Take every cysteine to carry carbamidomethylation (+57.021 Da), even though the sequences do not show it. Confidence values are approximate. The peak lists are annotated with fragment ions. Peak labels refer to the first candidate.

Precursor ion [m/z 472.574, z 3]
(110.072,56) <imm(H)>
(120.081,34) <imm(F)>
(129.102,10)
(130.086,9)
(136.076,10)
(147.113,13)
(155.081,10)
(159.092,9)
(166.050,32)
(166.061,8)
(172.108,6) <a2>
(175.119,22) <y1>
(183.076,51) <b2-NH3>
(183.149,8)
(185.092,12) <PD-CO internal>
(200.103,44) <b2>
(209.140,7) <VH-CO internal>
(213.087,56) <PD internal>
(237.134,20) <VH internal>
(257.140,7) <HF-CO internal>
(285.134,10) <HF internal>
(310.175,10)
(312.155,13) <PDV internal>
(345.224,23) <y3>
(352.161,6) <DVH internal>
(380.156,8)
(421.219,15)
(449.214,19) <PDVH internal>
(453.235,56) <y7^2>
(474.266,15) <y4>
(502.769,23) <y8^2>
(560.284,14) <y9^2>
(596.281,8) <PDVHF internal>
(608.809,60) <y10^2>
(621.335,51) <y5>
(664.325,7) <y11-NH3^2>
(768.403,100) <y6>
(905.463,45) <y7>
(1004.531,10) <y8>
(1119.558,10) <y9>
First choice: AQPDVHFFQ(deam)GLR
Assignment confidence: almost certain, 99%
Competing matches: none
Bonds covered: 9 of 11
Species: Homo sapiens
Measured neutral mass: 1414.700 Da

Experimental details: Source organism: Homo sapiens. The sample: material: saliva; clinical group: healthy; fraction: 8. Enzyme used for proteolysis: trypsin. Fragmentation type: HCD.